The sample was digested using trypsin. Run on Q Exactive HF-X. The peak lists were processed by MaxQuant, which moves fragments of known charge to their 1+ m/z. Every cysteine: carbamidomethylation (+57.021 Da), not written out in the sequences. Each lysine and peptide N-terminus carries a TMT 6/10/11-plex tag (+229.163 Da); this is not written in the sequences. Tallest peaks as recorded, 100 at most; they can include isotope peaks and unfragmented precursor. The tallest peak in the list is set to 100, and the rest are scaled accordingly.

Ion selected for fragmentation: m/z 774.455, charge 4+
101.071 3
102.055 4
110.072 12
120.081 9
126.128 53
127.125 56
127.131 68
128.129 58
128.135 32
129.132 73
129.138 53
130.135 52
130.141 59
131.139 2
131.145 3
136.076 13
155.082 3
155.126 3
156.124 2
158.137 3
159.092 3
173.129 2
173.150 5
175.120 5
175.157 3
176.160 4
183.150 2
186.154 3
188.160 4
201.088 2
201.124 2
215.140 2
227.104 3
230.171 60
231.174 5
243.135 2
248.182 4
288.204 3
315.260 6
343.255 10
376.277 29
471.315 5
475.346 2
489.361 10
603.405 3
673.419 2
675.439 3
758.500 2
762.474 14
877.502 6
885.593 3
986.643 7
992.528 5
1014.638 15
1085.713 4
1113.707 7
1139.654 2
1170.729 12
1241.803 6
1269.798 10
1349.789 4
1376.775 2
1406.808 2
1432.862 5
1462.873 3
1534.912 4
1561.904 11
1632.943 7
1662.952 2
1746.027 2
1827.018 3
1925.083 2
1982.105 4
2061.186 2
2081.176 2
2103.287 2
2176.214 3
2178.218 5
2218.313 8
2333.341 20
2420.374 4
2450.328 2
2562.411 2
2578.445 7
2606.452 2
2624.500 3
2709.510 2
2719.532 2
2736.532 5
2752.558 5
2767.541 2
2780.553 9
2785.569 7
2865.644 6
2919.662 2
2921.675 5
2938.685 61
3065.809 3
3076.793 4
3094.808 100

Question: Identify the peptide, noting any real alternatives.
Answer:
  LQGKEVGVYEALKDDSWLK: 0.99

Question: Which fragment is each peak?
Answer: 101.07 imm Q | 102.06 imm E | 126.13 reporter | 127.13 reporter | 127.13 reporter | 128.13 reporter | 128.14 reporter | 129.13 reporter | 129.14 reporter | 130.14 reporter | 130.14 reporter | 131.14 reporter | 131.15 reporter | 136.08 imm Y | 159.09 imm W | 230.17 whole tag | 231.17 whole tag iso1 | 315.26 a1 | 343.26 b1 | 376.28 y1 | 471.32 b2 | 489.36 y2 | 675.44 y3 | 762.47 y4 | 877.50 y5 | 885.59 b4 | 986.64 a5 | 992.53 y6 | 1014.64 b5 | 1085.71 a6 | 1113.71 b6 | 1170.73 b7 | 1241.80 a8 | 1269.80 b8 | 1349.79 y7 | 1376.78 y18²⁺ | 1432.86 b9 | 1462.87 y8 | 1561.90 b10 | 1632.94 b11 | 1662.95 y10 | 1746.03 b12 | 1925.08 y12 | 1982.11 y13 | 2081.18 y14 | 2103.29 b13 | 2218.31 b14 | 2333.34 b15 | 2420.37 b16 | 2578.45 a17 | 2606.45 b17 | 2624.50 y17 | 2719.53 b18 | 2752.56 y18 | 3094.81 prec

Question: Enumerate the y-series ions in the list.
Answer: y1, y2, y3, y4, y5, y6, y7, y8, y10, y12, y13, y14, y17 and y18.